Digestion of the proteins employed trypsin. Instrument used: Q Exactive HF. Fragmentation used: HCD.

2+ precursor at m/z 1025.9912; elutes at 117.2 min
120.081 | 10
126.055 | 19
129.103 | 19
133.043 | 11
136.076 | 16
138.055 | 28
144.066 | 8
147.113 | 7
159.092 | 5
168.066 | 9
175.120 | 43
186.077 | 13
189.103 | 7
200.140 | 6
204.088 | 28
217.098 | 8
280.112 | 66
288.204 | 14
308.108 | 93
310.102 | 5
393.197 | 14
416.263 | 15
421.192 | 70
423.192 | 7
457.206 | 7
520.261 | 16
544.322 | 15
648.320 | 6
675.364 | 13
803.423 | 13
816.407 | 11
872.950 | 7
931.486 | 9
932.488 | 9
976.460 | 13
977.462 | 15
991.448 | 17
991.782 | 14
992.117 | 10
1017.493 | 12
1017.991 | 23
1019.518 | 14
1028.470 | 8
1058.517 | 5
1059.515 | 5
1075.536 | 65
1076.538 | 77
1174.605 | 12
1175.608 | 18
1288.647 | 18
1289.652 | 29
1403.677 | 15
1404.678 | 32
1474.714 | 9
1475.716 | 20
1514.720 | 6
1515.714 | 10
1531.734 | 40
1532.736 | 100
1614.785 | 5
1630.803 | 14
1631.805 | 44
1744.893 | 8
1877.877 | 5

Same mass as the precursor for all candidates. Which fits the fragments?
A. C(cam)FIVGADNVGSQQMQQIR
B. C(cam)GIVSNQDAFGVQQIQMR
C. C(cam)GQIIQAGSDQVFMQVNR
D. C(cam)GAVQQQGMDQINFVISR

C(cam)FIVGADNVGSQQMQQIR, choice A.

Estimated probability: 99%
Peak assignments:
m/z 120.081: F immonium
m/z 133.043: a1+
m/z 175.120: y1+
m/z 280.112: a2+
m/z 288.204: y2+
m/z 308.108: b2+
m/z 393.197: a3+
m/z 416.263: y3+
m/z 421.192: b3+
m/z 520.261: b4+
m/z 544.322: y4+
m/z 648.320: b6+
m/z 675.364: y5+
m/z 803.423: y6+
m/z 931.486: y7+
m/z 932.488: y7+ 13C
m/z 976.460: b9+
m/z 977.462: b9+ 13C
m/z 1017.493: prec-NH3++
m/z 1017.991: prec-NH3++ 13C
m/z 1058.517: y9-NH3+
m/z 1059.515: y9-NH3+ 13C
m/z 1075.536: y9+
m/z 1076.538: y9+ 13C
m/z 1174.605: y10+
m/z 1288.647: y11+
m/z 1403.677: y12+
m/z 1474.714: y13+
m/z 1514.720: y14-NH3+
m/z 1515.714: y14-NH3+ 13C
m/z 1531.734: y14+
m/z 1630.803: y15+